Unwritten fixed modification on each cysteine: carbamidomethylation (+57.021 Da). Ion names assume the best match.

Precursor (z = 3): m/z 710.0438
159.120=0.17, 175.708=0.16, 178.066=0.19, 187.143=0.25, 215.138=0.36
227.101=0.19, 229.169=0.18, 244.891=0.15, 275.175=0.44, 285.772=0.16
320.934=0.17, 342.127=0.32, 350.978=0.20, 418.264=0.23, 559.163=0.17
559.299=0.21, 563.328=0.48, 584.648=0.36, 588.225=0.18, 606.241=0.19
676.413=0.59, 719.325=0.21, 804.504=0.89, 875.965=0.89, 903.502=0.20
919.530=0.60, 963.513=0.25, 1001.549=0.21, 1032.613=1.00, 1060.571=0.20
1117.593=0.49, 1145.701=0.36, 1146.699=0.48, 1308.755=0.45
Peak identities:
187.143: a2
215.138: b2
227.101: int(PE)
342.127: int(PED)
563.328: y4
606.241: int(PEDTY)
676.413: y5
719.325: b6
804.504: y6
875.965: y14^2+
919.530: y7
1032.613: y8
1145.701: y9
1146.699: y9 13C
1308.755: y10
Match: LTYPEDTYLLDKLFQLR
Est. probability: 0.99
Mods: none
Molecular formula: C100H154N22O29
Intensity explained: 63%
Source protein: 4-diphosphocytidyl-2C-methyl-D-erythritol synthase (Fjoh_2239, A5FHP6)
Protein positions: 213-229
Measured neutral mass: 2127.110 Da

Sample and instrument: The sample was obtained from Flavobacterium johnsoniae UW101. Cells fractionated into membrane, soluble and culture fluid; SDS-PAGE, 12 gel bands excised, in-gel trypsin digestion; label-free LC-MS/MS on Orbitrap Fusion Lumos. Proteins were proteolysed with trypsin. These spectra were measured on Orbitrap Fusion Lumos.